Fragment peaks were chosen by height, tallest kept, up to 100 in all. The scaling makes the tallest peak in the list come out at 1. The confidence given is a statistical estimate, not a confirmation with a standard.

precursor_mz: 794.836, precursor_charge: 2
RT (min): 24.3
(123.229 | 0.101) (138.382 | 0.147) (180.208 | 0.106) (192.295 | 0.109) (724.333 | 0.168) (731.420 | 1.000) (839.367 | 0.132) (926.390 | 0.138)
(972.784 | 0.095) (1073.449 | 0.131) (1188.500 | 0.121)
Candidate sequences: {"TGNGADFSDQSGGYGR": "90%"}
Elemental formula: C64H93N21O27; Explained intensity: 31%; Backbone bonds with an ion: 5 of 15; Protein: K Homology domain-containing protein (ASPBRDRAFT_124510, A0A1L9UMA1); Protein positions: 243-258; Observed mass: 1587.657 Da; Residues whose order the peaks leave open: T1-A5, Q10-R16
Explained peaks: y7 = 724.333, y9 = 926.390, y8 = 839.367, y10 = 1073.449, y11 = 1188.500

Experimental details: Taxonomy: Aspergillus brasiliensis CBS 101740. The sample: strain: CBS 101740; material: conidia; treatment: pulsed light; dose: 1.24 J/cm2. Protein digestion was performed with trypsin. Instrument of acquisition: Q Exactive HF.